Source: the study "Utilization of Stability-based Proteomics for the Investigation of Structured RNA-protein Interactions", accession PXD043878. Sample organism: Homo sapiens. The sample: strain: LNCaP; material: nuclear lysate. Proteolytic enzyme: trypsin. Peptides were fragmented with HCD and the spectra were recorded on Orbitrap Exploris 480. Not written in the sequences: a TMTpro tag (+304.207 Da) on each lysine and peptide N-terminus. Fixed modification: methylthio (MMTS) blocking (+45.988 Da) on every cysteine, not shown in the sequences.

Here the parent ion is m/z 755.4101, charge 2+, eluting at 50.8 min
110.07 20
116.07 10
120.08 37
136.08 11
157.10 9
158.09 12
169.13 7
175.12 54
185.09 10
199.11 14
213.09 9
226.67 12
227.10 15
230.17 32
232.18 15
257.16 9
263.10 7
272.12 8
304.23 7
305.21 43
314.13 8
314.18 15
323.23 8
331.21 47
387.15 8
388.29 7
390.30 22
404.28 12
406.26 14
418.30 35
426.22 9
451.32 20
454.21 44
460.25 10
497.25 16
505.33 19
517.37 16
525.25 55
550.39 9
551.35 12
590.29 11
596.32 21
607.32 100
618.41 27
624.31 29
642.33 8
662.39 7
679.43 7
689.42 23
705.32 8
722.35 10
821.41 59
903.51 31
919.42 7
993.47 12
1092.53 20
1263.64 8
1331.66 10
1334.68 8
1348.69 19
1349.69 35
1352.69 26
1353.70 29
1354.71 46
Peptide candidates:
1) LVGDVDFEGVR, probability 0.99
Mods: only the fixed ones; Molecular formula: C61[13C]7H109N15[15N]2O21; Monoisotopic mass: 1508.8159 Da; Precursor mass error: -6.8 ppm; Share of listed intensity explained: 48%; Bonds covered: 8 of 10; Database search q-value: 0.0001; Protein: Bifunctional methylenetetrahydrofolate dehydrogenase/cyclohydrolase, mitochondrial (MTHFD2, P13995); Location: 289-299; Neutral mass: 1508.806 Da; Order not shown by the fragments: G3-D4, G9-V10
Peak labels: 120.08 is imm(F); 157.10 is int VG; 158.09 is y1-17; 175.12 is y1; 257.16 is y2-17; 263.10 is int DF; 272.12 is int VGD; 305.21 is tag ion; 314.18 is y3-17; 331.21 is y3; 387.15 is int GDVD; 390.30 is a1; 418.30 is b1; 460.25 is y4; 517.37 is b2; 590.29 is y5-17; 607.32 is y5; 689.42 is b4; 705.32 is y6-17; 722.35 is y6; 821.41 is y7; 903.51 is b6; 919.42 is y8-17; 993.47 is y9; 1092.53 is y10